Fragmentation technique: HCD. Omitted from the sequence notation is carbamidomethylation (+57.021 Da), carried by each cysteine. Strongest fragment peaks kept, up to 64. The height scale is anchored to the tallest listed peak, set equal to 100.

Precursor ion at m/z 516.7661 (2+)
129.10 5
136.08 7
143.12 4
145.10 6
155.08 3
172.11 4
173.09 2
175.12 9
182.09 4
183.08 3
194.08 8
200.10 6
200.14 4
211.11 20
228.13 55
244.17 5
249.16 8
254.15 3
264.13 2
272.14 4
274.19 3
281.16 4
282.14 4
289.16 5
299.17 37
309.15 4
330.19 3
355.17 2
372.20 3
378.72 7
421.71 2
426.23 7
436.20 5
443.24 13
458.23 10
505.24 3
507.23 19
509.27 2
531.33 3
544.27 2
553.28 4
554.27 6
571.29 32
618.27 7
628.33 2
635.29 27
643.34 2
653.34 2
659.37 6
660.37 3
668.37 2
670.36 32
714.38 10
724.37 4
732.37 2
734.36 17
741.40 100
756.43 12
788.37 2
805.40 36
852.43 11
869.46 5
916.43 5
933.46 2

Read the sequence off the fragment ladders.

In neutral form, the 2+ precursor at m/z 516.7661 has a mass of 1031.518 Da.

y ladder, starting at 19.018 for water plus a proton, read from the C-terminus:
y1 175.12: +156.10 = R
y2 289.16: +114.04 = N
y3 436.20: +147.04 = M(+15.99)
y4 507.23: +71.03 = A
y5 635.29: +128.06 = Q
y6 734.36: +99.07 = V
y7 805.40: +71.04 = A
y8 933.46: +128.06 = Q
From the end of the y ladder to the whole peptide (MH+): 99.06 = V

The b ladder begins at 1.007 (a proton) and is read from the N-terminus:
b2 228.13: +227.12 = perhaps A + R, or L/I + N, or Q + V (order unknown)
b3 299.17: +71.04 = A

Peptide matched to the spectrum: VQAVQAM[+15.9949]NR, computed mass 1031.518 Da.

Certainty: secure, 99%
Marked peaks: 741.40 (y7-CH4SO+), 228.13 (b2+), 299.17 (b3+), 805.40 (y7+), 670.36 (y6-CH4SO+), 571.29 (y5-CH4SO+), 635.29 (y5+), 211.11 (b2-NH3+), 507.23 (y4+), 734.36 (y6+), 443.24 (y4-CH4SO+), 175.12 (y1+), 618.27 (y5-NH3+), 200.10 (int(QA)), 916.43 (y8-NH3+), 436.20 (y3+), 289.16 (y2+), 869.46 (y8-CH4SO+), 282.14 (b3-NH3+), 200.14 (a2+), 172.11 (int(QA-CO)), 281.16 (b3-H2O+), 272.14 (y2-NH3+), 372.20 (y3-CH4SO+), 933.46 (y8+), 788.37 (y7-NH3+), 509.27 (b5-NH3+)